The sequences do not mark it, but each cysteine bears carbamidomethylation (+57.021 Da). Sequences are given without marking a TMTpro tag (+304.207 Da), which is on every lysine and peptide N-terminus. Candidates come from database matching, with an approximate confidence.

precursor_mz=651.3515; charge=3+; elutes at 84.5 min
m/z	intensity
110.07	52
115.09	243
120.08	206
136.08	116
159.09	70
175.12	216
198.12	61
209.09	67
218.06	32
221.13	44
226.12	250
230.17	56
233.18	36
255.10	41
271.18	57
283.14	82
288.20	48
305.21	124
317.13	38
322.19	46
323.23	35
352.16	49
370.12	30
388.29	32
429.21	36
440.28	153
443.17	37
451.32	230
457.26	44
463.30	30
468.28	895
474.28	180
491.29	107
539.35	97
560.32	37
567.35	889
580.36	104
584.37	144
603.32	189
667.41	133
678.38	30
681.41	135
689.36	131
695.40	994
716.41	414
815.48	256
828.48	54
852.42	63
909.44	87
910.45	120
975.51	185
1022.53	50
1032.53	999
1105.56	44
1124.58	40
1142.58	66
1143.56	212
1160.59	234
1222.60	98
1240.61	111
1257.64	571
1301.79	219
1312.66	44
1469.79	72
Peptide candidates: {"YVQPQGCVLEWIR": "99%"}
Chemical formula: C83[13C]7H139N21[15N]2O23S
Matched intensity: 74%
Cleavages seen: 12 of 12
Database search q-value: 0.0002
Measured neutral mass: 1951.033 Da
Residues the ladder does not order: none
Peaks accounted for: y8 (1032.53) | b3 (695.40) | b1 (468.28) | b2 (567.35) | y10 (1257.64) | y5 (716.41) | y6 (815.48) | int QP (226.12) | y9 (1160.59) | y1 (175.12) | y9-NH3 (1143.56) | y4 (603.32) | y7 (975.51) | y3 (474.28) | a1 (440.28) | a3 (667.41) | whole tag (305.21) | imm Y (136.08) | y10-NH3 (1240.61) | a2 (539.35) | int PQG (283.14) | imm W (159.09) | y9-H2O (1142.58) | int QP-CO (198.12) | y2-NH3 (271.18) | y2 (288.20) | y3-NH3 (457.26) | int GCV (317.13) | int PQGC (443.17) | int LEW (429.21) | int GC (218.06) | b3-NH3 (678.38)

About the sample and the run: Sampled organism(s): Rattus norvegicus. Experimental condition: material: hippocampus; time: aged (70 weeks old at start); tmt mix: ethanol gavage and water gavage rats; fraction: 9. Digestion: trypsin. The measurements were made on Q Exactive HF.